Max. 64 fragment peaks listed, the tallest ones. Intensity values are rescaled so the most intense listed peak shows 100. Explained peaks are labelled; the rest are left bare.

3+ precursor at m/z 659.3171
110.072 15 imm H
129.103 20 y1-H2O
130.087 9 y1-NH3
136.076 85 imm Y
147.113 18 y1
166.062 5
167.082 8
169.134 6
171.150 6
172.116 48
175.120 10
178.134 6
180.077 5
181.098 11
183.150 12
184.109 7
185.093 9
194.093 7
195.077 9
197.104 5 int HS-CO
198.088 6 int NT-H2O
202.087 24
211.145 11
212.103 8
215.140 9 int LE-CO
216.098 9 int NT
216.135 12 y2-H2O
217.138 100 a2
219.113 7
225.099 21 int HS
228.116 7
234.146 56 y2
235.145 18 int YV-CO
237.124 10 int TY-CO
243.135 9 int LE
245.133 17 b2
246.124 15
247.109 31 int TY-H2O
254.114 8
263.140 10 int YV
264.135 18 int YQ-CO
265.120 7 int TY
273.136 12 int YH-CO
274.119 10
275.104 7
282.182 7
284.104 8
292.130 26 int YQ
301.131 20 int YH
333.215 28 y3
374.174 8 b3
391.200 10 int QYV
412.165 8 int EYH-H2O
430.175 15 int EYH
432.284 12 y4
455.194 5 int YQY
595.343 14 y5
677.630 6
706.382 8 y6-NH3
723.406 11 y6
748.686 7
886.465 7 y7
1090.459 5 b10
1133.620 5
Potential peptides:
#1 MLEYHSGGNTYQYVVSK, 0.99
Explained intensity: 71% | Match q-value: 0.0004

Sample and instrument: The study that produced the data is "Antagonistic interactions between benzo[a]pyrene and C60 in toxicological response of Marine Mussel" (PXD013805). Sample organism: Mytilus galloprovincialis. Conditions of this sample: material: digestive gland. Digestion enzyme: trypsin. The data come from LTQ Orbitrap Velos.